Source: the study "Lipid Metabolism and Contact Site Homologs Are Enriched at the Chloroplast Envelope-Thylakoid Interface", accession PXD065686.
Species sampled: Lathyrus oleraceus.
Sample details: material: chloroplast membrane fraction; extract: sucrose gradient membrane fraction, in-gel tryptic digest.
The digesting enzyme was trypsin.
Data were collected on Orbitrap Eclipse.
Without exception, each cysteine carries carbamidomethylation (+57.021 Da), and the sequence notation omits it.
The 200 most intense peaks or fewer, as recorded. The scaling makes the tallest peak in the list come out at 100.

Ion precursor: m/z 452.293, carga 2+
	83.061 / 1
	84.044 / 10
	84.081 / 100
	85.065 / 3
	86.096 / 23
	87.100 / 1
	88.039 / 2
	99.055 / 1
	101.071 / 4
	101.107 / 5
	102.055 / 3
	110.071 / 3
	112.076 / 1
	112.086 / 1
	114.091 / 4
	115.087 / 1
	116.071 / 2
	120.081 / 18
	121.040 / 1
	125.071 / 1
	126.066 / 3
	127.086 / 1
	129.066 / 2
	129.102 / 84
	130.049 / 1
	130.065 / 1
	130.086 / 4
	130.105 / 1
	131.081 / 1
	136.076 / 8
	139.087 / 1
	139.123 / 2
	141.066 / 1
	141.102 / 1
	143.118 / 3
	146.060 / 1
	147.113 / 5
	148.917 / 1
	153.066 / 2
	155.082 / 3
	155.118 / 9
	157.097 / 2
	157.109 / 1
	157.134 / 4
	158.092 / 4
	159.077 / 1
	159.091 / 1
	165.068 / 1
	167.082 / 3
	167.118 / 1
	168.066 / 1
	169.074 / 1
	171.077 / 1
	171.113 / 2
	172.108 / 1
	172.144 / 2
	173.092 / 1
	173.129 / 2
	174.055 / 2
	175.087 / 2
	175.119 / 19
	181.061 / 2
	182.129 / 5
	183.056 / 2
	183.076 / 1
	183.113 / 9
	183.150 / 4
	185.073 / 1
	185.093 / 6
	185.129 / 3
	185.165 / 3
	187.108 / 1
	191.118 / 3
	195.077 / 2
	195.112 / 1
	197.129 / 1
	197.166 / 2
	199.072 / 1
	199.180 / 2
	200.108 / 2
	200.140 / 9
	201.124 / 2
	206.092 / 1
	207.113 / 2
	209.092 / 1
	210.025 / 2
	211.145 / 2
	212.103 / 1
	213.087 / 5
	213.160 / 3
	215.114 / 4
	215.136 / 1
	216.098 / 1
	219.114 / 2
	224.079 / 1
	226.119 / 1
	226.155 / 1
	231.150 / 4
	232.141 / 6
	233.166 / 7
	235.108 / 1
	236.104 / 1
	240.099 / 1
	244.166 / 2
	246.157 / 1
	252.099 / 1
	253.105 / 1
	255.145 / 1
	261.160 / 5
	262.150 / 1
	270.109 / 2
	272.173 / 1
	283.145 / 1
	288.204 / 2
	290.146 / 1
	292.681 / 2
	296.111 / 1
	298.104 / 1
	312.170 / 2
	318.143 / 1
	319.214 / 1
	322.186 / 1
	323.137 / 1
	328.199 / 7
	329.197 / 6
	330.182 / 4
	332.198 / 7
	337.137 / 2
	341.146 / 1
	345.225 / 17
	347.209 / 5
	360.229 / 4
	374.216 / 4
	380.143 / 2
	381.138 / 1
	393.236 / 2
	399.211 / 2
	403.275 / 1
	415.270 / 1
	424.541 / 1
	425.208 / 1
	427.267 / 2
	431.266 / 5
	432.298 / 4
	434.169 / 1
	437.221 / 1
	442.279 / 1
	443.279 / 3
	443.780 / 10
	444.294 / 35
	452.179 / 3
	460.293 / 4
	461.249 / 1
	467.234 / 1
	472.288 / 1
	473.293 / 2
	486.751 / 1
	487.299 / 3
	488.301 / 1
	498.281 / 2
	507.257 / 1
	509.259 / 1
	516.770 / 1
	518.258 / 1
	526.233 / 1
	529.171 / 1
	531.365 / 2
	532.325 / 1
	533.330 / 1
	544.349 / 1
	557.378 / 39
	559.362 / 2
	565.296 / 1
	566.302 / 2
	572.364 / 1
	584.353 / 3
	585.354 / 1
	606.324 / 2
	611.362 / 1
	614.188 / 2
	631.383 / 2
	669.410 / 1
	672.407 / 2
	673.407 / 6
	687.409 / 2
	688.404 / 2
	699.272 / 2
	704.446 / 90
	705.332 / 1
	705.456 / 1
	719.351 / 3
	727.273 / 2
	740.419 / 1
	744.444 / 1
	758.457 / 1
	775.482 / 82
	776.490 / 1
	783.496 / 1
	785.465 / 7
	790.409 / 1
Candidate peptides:
1) KAFLVIGR (very strong, 99%)
PTMs: none | Intensity explained: 60% | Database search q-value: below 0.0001 | Observed mass: 902.571 Da
Peak annotations: y1+ at 175.119; y2+ at 232.141; y3+ at 345.225; y4+ at 444.294; y5+ at 557.378; y6+ at 704.446; y7+ at 775.482; b2+ at 200.140; b3+ at 347.209; b4+ at 460.293; b5+ at 559.362; y1-H2O+ at 157.109; y1-NH3+ at 158.092; y2-NH3+ at 215.114; y3-NH3+ at 328.199; y4-NH3+ at 427.267; y7-NH3+ at 758.457; b2-H2O+ at 182.129; b2-NH3+ at 183.113; b3-H2O+ at 329.197; b3-NH3+ at 330.182; b4-H2O+ at 442.279; a1+ at 101.107; a2+ at 172.144; a3+ at 319.214; a4+ at 432.298; a5+ at 531.365; prec-NH3++ at 443.780; internal IG-CO at 143.118; internal IG at 171.113; internal LV-CO at 185.165; internal AF-CO at 191.118; internal LV at 213.160; internal AF at 219.114; internal FL-CO at 233.166; internal FL at 261.160; internal AFL at 332.198; internal FLV at 360.229; internal AFLV at 431.266; K-NH3 immonium at 84.081; L/I immonium at 86.096; R-NH3 immonium at 112.086; F immonium at 120.081; L/I immonium iso1 at 87.100; y7+ iso1 at 776.490